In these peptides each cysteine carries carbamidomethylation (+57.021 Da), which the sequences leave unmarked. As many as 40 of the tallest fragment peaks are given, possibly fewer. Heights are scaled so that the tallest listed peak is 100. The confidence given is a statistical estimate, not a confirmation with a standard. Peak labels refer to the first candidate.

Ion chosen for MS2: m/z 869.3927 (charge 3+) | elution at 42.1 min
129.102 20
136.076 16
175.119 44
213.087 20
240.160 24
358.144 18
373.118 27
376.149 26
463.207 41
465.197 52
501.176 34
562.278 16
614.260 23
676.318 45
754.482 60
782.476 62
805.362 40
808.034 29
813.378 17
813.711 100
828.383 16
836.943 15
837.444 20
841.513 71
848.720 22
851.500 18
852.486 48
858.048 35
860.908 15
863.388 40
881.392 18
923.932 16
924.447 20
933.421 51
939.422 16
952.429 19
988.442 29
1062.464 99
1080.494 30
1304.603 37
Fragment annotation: y1 = 175.119 | b3-NH3 = 373.118 | y3 = 463.207 | b4-NH3 = 501.176 | y4 = 562.278 | b5-NH3 = 614.260 | y5 = 676.318 | y6 = 805.362 | b12-H2O++ = 828.383 | p-H2O+++ = 863.388 | y13++ = 923.932 | y7 = 933.421 | y14++ = 988.442 | y8 = 1062.464 | y9 = 1304.603
Match: QNM(ox)QLEWDQLK(glut)EQENVCQR 0.90
Modifications: oxidation on M3 and glutarylation on K11
Formula: C107H168N32O40S2
Calculated monoisotopic mass: 2605.1537 Da
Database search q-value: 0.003
Protein: Chromosome condensation protein dpy-27 (dpy-27, P48996)
Protein's organism: Caenorhabditis elegans
Residues the ladder does not order: Q1-L5, W7-L10, C17-Q18

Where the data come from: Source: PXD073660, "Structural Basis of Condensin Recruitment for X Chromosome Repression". Sampled organism(s): Caenorhabditis elegans. The sample: treatment: BS3 cross-linking; dose: 0.5 mM BS3; extract: in-gel trypsin digest of cross-linked bands. Proteolysis was carried out with trypsin. MS used: Orbitrap Ascend.